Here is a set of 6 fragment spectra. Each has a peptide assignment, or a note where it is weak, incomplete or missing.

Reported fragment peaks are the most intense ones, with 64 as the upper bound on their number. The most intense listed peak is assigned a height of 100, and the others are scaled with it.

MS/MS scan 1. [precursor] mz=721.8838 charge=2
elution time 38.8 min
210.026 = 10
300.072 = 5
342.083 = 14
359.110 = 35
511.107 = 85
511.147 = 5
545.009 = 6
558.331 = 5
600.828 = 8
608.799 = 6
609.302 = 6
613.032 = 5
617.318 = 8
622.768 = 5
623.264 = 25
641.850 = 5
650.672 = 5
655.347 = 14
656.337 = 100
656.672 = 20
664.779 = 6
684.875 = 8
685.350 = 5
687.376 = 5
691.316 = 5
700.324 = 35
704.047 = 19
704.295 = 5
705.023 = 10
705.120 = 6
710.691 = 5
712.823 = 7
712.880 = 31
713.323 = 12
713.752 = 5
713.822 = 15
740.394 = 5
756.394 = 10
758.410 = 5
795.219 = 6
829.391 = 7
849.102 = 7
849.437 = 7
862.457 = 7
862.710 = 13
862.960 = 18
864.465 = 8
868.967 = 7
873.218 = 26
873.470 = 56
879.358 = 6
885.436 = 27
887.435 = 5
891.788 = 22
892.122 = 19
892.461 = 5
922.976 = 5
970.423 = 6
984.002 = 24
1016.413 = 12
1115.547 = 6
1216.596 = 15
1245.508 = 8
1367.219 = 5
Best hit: LLTMVETPYFTK
Confidence: fairly confident
Competing matches: none in contention
What each peak is: 558.331 = b5 | 608.799 = y10(2+) | 609.302 = y10(2+) iso1 | 655.347 = y5 | 656.337 = y11-H2O(2+) | 687.376 = b6 | 712.880 = prec-H2O(2+) | 756.394 = y6 | 885.436 = y7 | 1115.547 = y9 | 1216.596 = y10

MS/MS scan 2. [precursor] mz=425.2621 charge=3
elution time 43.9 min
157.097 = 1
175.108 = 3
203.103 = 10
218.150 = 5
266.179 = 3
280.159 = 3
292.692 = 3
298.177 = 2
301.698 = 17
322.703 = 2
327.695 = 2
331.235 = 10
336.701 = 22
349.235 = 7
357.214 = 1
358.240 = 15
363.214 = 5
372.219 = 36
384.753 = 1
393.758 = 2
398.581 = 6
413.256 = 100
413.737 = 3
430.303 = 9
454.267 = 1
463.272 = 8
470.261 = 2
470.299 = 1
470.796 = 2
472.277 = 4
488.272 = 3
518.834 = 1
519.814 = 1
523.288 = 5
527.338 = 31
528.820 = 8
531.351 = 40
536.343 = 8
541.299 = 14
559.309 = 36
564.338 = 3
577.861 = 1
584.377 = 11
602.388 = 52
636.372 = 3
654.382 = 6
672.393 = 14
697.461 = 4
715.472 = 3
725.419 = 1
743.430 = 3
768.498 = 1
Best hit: TTLTAAIATVLAK
Confidence: confident
Competing matches: none in contention
From protein: Elongation factor Tu (tuf, P64028)
What each peak is: 175.108 = a2 | 203.103 = b2 | 218.150 = y2 | 266.179 = y5(2+) | 292.692 = y6-H2O(2+) | 298.177 = b3-H2O | 301.698 = y6(2+) | 331.235 = y3 | 349.235 = y7-H2O(2+) | 357.214 = internal LTAA | 358.240 = y7(2+) | 384.753 = y8-H2O(2+) | 393.758 = y8(2+) | 430.303 = y4 | 470.261 = b5-H2O | 470.796 = y10-H2O(2+) | 488.272 = b5 | 527.338 = y11-H2O(2+) | 531.351 = y5 | 536.343 = y11(2+) | 541.299 = b6-H2O | 559.309 = b6 | 577.861 = y12-H2O(2+) | 584.377 = y6-H2O | 602.388 = y6 | 654.382 = b7-H2O | 672.393 = b7 | 697.461 = y7-H2O | 715.472 = y7 | 725.419 = b8-H2O | 743.430 = b8 | 768.498 = y8-H2O

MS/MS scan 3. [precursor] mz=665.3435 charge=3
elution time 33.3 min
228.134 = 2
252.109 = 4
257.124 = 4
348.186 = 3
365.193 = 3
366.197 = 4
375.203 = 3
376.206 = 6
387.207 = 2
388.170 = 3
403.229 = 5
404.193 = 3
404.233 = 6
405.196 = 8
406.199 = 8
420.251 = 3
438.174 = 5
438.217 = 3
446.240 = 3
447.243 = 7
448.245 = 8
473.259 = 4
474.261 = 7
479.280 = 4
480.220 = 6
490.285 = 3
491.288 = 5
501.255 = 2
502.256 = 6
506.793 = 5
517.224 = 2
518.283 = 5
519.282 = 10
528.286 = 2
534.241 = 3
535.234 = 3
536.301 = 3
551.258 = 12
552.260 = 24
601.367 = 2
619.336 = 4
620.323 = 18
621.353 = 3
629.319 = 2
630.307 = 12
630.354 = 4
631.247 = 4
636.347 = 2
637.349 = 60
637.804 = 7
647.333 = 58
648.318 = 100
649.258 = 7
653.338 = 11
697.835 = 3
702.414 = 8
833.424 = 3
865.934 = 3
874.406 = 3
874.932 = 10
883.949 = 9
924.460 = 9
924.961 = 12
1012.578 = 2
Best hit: NLTGGFGSEGASTLTQQVVK
Confidence: tentative
Competing matches: none in contention
What each peak is: 228.134 = b2 | 601.367 = y5 | 702.414 = y6 | 833.424 = y17(2+) | 883.949 = y18(2+)

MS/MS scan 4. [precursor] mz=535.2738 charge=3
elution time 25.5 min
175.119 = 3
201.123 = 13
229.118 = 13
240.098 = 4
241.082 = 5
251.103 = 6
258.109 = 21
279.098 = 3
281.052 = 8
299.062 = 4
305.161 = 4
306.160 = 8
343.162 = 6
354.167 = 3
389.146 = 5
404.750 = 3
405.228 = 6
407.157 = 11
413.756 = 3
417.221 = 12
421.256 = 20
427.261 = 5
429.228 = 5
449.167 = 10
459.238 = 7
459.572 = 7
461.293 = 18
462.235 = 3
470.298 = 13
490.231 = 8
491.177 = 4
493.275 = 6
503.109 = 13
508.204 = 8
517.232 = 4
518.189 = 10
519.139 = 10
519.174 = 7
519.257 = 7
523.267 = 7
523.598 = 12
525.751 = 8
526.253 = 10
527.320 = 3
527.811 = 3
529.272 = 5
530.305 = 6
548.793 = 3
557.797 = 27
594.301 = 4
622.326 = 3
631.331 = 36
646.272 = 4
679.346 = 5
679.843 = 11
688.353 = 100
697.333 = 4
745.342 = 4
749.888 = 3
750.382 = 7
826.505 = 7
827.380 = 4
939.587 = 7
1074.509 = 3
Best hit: DLNFEKPTEIQNR
Confidence: confident
Competing matches: none in contention
From protein: DEAD-box ATP-dependent RNA helicase CshB (cshB, A0A6G4Q2H8)
What each peak is: 175.119 = y1 | 201.123 = a2 | 229.118 = b2 | 343.162 = b3 | 417.221 = y3 | 429.228 = y7(2+) | 459.238 = y11(3+) | 459.572 = y11(3+) iso1 | 462.235 = a4 | 490.231 = b4 | 493.275 = y8(2+) | 519.257 = internal NFEK | 529.272 = prec-H2O(3+) | 530.305 = y4 | 548.793 = y9-H2O(2+) | 557.797 = y9(2+) | 594.301 = b10(2+) | 622.326 = y10-H2O(2+) | 631.331 = y10(2+) | 679.346 = y11-H2O(2+) | 679.843 = y11-NH3(2+) | 688.353 = y11(2+) | 1074.509 = b9

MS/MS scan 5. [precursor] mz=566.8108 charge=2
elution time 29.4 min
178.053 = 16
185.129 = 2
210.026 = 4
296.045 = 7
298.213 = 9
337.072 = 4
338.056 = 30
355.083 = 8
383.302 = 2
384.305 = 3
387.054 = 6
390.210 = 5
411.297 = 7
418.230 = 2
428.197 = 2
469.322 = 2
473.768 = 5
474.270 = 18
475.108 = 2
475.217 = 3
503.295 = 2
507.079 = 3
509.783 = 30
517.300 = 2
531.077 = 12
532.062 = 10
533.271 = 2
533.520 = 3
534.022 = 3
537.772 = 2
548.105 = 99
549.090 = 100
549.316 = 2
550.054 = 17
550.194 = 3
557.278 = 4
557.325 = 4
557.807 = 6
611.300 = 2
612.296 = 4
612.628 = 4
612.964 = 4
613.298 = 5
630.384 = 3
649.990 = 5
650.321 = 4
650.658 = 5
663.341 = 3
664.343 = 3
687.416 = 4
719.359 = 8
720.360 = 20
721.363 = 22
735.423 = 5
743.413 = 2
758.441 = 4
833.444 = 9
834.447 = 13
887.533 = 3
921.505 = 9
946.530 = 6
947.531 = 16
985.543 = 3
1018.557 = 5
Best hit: NMTVAIIGTGR
Confidence: fairly confident
Competing matches: none in contention
What each peak is: 390.210 = y4 | 428.197 = b4-H2O | 503.295 = y5 | 557.807 = prec-H2O(2+) | 613.298 = b6-NH3 | 687.416 = y7 | 743.413 = b7 | 887.533 = y9

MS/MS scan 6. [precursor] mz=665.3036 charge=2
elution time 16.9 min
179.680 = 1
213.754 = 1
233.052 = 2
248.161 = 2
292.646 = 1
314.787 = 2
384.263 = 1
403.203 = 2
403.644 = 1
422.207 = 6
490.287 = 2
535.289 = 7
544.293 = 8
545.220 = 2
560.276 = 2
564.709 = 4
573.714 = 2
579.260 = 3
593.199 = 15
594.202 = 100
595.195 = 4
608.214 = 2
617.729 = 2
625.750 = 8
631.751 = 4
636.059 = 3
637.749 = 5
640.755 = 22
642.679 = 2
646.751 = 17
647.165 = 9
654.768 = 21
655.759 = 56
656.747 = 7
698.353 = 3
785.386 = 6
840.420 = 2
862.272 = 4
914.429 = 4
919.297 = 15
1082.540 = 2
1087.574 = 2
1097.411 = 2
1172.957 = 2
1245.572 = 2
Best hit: ATNEESYLM(+15.99)QK
Confidence: fairly confident
Competing matches: none in contention
From protein: Putative formate dehydrogenase SAV2309 (SAV2309, Q931G2)
What each peak is: 422.207 = y3 | 535.289 = y4 | 545.220 = b5 | 579.260 = y9(2+) | 698.353 = y5 | 785.386 = y6 | 914.429 = y7

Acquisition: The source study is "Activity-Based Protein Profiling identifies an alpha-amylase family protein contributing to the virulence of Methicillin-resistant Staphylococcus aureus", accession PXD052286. Organism of origin: Staphylococcus aureus. Recorded for this sample: strain: USA300 JE2; material: cells; medium: tryptic soy agar with 100 mM MgCl2; time: 24 h growth; extract: streptavidin enrichment of probe-labelled proteins. The digestion used trypsin. Precursors were fragmented using CID; instrument: LTQ Orbitrap.